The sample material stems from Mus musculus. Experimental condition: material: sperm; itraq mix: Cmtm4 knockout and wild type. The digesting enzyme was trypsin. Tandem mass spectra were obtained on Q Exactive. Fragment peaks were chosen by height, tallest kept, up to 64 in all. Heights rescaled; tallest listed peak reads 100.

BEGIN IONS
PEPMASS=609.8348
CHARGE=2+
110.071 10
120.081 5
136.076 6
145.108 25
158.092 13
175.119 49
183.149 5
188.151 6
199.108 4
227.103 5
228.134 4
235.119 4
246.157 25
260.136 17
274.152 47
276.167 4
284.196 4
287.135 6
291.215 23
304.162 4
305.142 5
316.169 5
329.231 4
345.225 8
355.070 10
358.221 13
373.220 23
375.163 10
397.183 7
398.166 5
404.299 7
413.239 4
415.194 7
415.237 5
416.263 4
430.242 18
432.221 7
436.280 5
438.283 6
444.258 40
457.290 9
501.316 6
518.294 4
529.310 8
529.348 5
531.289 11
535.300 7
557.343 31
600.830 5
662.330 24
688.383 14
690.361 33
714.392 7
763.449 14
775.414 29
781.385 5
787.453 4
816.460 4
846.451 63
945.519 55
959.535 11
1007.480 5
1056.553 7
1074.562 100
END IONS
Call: [iTRAQ4plex]-EVALMVQER (almost certain)
PTMs: an iTRAQ 4-plex tag on the N-terminus | Molecular formula: C49[13C]3H91N14[15N]O16S | Calculated monoisotopic mass: 1217.6560 Da | Mass error: -0.8 ppm | Bond coverage: 8 of 8 | Source protein: Alpha-aminoadipic semialdehyde dehydrogenase (Aldh7a1, Q9DBF1) | Location: 281-289 | Residues the ladder does not order: none
Matched peaks:
145.108 intact tag
158.092 y1-NH3
175.119 y1
228.134 int. VQ
246.157 a1
274.152 b1
284.196 int. VAL
287.135 y2-NH3
304.162 y2
316.169 int. ALM
345.225 a2
373.220 b2
415.194 y3-NH3
415.237 int. VALM
416.263 a3
432.221 y3
444.258 b3
529.348 a4
531.289 y4
557.343 b4
600.830 p-H2O++
662.330 y5
688.383 b5
775.414 y6
787.453 b6
846.451 y7
945.519 y8